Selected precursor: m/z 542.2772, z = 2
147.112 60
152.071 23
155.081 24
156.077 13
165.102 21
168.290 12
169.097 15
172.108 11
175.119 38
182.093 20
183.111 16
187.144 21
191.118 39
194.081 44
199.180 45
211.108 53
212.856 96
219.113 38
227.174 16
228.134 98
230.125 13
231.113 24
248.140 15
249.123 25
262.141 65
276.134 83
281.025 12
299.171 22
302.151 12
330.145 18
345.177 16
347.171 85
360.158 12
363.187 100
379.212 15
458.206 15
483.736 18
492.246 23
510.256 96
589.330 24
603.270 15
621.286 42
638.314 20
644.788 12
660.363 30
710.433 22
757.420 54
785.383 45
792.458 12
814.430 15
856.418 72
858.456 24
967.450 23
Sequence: VQAFQFTDK (confidence 99%)
Mods: none | Formula: C50H74N12O15 | Error: +0.2 ppm | Bonds covered: 7 of 8 | Source protein: Peroxiredoxin-1 (PRDX1, Q06830) | Location: 160-168 | Cleavage: one end was not made by the enzyme | Residues whose order the peaks leave open: V1-Q2
Peaks accounted for: y1 147.112 | int(AF-CO) 191.118 | b2-NH3 211.108 | int(AF) 219.113 | b2 228.134 | int(FT-H2O) 231.113 | int(FQ-CO) 248.140 | int(FT) 249.123 | y2 262.141 | int(FQ) 276.134 | b3 299.171 | y3-H2O 345.177 | int(QAF) 347.171 | y3 363.187 | y8-H2O 2+ 483.736 | y4-H2O 492.246 | y4 510.256 | y5-NH3 621.286 | y5 638.314 | y6 785.383 | y7 856.418 | y8-NH3 967.450

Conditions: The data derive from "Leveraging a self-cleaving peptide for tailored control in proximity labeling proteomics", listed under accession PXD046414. Sample source (organism): Homo sapiens. The sample: material: cells; extract: streptavidin pull-down of biotinylated proteins. Digestion: trypsin. Measurements were performed with Q Exactive HF as the instrument. Fragment m/z values are singly charged equivalents where a charge could be assigned, and as recorded otherwise.